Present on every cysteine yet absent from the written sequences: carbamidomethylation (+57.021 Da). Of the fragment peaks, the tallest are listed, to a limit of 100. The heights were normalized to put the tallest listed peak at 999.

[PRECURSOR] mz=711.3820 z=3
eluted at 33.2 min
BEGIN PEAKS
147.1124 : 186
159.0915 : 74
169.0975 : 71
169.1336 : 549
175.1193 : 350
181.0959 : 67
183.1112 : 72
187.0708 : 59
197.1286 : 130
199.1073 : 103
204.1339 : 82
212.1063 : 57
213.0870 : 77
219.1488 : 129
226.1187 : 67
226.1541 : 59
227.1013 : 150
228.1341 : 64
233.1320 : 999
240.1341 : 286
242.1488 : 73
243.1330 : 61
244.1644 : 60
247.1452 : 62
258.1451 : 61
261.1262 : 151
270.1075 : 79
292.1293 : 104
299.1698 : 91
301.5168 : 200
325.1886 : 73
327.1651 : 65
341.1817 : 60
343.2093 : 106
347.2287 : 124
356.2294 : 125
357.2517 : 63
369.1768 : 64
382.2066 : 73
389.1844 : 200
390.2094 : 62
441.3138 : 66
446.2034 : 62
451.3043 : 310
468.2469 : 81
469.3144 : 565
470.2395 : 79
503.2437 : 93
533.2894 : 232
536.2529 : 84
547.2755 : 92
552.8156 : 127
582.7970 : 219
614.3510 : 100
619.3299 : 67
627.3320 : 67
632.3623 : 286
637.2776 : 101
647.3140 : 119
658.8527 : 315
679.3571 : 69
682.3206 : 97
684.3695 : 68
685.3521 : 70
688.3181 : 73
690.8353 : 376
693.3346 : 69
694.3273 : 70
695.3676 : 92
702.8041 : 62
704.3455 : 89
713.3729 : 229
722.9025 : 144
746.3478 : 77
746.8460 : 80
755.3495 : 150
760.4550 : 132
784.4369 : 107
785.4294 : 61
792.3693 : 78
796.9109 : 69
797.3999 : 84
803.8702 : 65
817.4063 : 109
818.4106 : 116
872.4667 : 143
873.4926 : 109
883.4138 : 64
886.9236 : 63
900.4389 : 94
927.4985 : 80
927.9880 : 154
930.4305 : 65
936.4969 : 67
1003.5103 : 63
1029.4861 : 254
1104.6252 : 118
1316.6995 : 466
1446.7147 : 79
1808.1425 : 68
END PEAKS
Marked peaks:
- y1+, 147.1124
- y3+, 347.2287
- y5+, 533.2894
- y6+, 632.3623
- y7+, 760.4550
- y11+, 1104.6252
- y11++, 552.8156
- y13+, 1316.6995
- y13++, 658.8527
- y14++, 722.9025
- y17++, 872.4667
- y18++, 936.4969
- b2+, 261.1262
- b3+, 389.1844
- b4+, 446.2034
- y5-H2O++, 258.1451
- y6-H2O+, 614.3510
- y18-H2O++, 927.4985
- y18-NH3++, 927.9880
- b2-CH4SO+, 197.1286
- b3-CH4SO+, 325.1886
- b4-CH4SO+, 382.2066
- a2+, 233.1320
- int. IQG, 299.1698
- int. KPD, 341.1817
Proposed peptide: M[+15.9949]IQGLEKPDSGSIKVGETVK
Confidence in the match: 99%
Chemical formula: C91H158N24O32S; Monoisotopic mass: 2131.1195 Da; Error: +2.2 ppm; Share of listed intensity explained: 35%

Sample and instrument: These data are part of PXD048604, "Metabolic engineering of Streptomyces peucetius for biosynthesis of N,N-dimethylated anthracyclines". The sample under study is from Streptomyces peucetius subsp. caesius. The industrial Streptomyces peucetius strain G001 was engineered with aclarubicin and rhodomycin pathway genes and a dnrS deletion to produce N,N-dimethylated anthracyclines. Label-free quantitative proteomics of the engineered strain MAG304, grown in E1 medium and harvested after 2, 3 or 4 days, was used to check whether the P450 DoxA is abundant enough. Peptides were generated by digestion with trypsin. Acquired on Q Exactive HF with HCD.